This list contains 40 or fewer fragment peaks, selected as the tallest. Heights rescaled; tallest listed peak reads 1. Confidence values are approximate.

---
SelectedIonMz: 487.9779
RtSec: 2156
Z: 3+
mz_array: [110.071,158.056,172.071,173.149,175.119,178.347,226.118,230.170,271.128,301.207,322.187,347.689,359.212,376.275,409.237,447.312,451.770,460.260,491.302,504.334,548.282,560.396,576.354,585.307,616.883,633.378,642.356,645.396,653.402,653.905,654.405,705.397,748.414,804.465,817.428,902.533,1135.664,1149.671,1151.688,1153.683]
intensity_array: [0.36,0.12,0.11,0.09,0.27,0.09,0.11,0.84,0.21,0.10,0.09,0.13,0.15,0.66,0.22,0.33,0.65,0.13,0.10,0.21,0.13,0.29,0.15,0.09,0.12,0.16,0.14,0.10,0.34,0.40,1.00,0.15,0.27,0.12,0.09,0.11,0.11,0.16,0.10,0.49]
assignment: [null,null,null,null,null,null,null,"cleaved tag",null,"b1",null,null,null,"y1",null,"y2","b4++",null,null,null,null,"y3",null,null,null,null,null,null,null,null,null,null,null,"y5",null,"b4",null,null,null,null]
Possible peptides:
- (tmt)-AK(tmt)EDLAK(tmt) (prob. 95%)
PTMs: a TMT 6/10/11-plex tag on the N-terminus, a TMT 6/10/11-plex tag on K2 and a TMT 6/10/11-plex tag on K7 | Elemental formula: C57[13C]12H119N12[15N]3O18 | Bond coverage: 5 of 6 | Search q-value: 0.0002 | Measured neutral mass: 1460.912 Da

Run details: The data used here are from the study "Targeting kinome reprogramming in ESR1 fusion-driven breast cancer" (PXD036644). The study's record names Homo sapiens and Mus musculus. Conditions of this sample: material: patient-derived xenograft tumor; clinical group: ER-positive breast cancer; fraction: 04. Proteolysis: trypsin. Instrument = LTQ Orbitrap; fragmentation = HCD.